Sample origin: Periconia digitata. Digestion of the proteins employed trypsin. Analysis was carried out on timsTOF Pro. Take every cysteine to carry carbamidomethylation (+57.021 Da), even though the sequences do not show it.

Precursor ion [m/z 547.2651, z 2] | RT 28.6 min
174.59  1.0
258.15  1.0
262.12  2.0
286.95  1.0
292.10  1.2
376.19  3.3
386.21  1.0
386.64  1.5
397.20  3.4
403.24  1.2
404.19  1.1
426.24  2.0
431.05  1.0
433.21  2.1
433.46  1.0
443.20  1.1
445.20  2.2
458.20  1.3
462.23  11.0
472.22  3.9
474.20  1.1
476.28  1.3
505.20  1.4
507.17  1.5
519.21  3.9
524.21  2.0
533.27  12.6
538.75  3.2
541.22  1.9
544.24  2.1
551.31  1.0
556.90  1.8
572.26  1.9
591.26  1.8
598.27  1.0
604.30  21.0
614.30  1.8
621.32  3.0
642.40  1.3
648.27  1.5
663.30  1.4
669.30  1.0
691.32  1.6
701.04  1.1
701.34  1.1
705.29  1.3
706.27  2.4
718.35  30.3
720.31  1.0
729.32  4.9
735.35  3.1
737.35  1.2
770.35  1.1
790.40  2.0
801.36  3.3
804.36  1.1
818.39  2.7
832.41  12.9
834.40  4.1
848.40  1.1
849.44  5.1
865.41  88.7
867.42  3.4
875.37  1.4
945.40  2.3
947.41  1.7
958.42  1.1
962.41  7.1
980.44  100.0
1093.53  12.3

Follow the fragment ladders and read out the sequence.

The precursor sits at m/z 547.2651 with charge 2+, so the neutral mass is 1092.516 Da.

y series, read from the C-terminus, starting from water plus a proton (19.018):
y(n) 462.23: +443.21 = a gap (residues unknown)
y(n) 533.27: +71.04 = A
y(n) 604.30: +71.03 = A
y(n) 718.35: +114.05 = N
y(n) 865.41: +147.06 = F
y(n) 980.44: +115.03 = D
Taking the last y ion from MH+ leaves 113.08 = L/I

In the b series, reading runs from the N-terminus and begins at a proton (1.007):
b(n) 376.19: +375.18 = a gap (residues unknown)
b(n) 818.39: +442.20 = a gap (residues unknown)
Remaining mass between the last b ion and MH+ - H2O: 257.12 = possibly A + W, or E + K

Between the cleavages of b 818.39 and y 462.23, by the precursor mass: 186.09 = W

From these steps alone: LDFNAAW[257.12 Da]. Mass does not tell L from I, so L stands for either.

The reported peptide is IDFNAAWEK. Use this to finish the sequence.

The gap of 257.12 is EK, calculated 257.138.
Total: 1092.524 Da calculated, 1092.516 Da from the precursor.

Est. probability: 0.99
Peak assignments:
m/z 258.15: y2-H2O
m/z 262.12: internal-FN
m/z 376.19: b3
m/z 404.19: internal-FNAA
m/z 433.21: y7++
m/z 443.20: internal-NAAW
m/z 445.20: y3-NH3
m/z 462.23: y3
m/z 472.22: b4-H2O
m/z 533.27: y4
m/z 538.75: prec-NH3++
m/z 544.24: b5-NH3
m/z 604.30: y5
m/z 614.30: b6-H2O
m/z 718.35: y6
m/z 801.36: b7-NH3
m/z 818.39: b7
m/z 848.40: y7-NH3
m/z 865.41: y7
m/z 947.41: b8
m/z 962.41: y8-H2O
m/z 980.44: y8
m/z 1093.53: prec